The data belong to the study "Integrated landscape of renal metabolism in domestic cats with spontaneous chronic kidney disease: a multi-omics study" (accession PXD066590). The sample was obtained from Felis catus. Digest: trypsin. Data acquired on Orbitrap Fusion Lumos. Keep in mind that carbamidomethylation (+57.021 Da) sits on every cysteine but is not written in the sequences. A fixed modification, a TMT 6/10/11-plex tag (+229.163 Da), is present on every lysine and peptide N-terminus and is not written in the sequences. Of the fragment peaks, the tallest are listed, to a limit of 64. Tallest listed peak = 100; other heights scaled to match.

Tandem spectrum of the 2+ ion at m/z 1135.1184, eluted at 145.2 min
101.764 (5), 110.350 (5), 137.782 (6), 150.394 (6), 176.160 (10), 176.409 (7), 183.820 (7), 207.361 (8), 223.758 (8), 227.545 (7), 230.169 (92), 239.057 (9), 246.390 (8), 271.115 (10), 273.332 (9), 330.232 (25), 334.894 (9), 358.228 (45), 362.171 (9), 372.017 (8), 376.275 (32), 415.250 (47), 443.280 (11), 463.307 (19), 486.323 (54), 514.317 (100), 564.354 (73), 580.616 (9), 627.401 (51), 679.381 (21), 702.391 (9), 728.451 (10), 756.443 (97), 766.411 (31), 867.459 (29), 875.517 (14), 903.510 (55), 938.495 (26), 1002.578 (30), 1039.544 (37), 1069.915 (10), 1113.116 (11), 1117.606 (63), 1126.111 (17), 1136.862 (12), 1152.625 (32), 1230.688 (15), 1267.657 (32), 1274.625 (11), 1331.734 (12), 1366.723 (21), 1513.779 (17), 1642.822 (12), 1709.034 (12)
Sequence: QGVLEFVDITATSDTSK (prob. 0.99)
Modifications: only the fixed ones
Chemical formula: C94[13C]8H167N21[15N]2O34
Calculated monoisotopic mass: 2268.2255 Da
Backbone bonds with an ion: 16 of 16
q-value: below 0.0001
Protein match: Glutaredoxin-1 (GLRX, A0ABI7WSP4)
Protein positions: 40-56
Taxon: Felis catus
Measured neutral mass: 2268.222 Da
Fragment annotation: 230.169 tag ion, 330.232 a1, 358.228 b1, 362.171 int FVD, 376.275 y1, 415.250 b2, 463.307 y2, 486.323 a3, 514.317 b3, 564.354 y3, 627.401 b4, 679.381 y4, 728.451 a5, 756.443 b5, 766.411 y5, 867.459 y6, 875.517 a6, 903.510 b6, 938.495 y7, 1002.578 b7, 1039.544 y8, 1117.606 b8, 1126.111 p-H2O++, 1152.625 y9, 1230.688 b9, 1267.657 y10, 1331.734 b10, 1366.723 y11, 1513.779 y12, 1642.822 y13